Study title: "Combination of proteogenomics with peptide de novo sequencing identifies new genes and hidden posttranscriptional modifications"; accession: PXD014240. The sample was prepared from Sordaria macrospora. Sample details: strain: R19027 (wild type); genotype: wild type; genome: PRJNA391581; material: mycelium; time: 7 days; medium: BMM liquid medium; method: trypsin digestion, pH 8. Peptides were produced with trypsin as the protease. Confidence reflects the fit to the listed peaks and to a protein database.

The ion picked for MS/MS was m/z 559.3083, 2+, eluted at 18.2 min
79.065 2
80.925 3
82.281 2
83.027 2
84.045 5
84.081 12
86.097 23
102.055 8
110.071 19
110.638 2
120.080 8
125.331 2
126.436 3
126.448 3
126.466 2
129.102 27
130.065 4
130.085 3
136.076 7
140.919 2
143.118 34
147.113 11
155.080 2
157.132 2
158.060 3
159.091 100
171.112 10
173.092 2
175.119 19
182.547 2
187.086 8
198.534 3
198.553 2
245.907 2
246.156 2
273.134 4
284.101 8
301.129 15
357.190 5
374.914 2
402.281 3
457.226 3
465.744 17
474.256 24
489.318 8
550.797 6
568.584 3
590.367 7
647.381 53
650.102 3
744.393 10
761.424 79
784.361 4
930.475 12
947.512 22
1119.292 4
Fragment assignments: 84.081 [Imm-K-NH3], 86.097 [Imm-L/I], 143.118 [a2], 159.091 [Imm-W], 171.112 [b2], 175.119 [y1], 273.134 [internal-WN-CO], 301.129 [internal-WN], 357.190 [b3], 402.281 [y3], 465.744 [y8-NH3++], 474.256 [y8++], 489.318 [y4], 550.797 [p-NH3++], 590.367 [y5], 647.381 [y6], 744.393 [y7-NH3], 761.424 [y7], 930.475 [y8-NH3], 947.512 [y8]
Assignment: GLWNGTSVKR
Assignment confidence: 0.99
Modifications: none
Calculated monoisotopic mass: 1116.6040 Da
Error: -1.7 ppm
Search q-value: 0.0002
From protein: Protein kinase domain-containing protein (SMACR_08748, A0A8S9A1P5)
Residues: 456-465
Taxon: Sordaria macrospora
Measured neutral mass: 1116.602 Da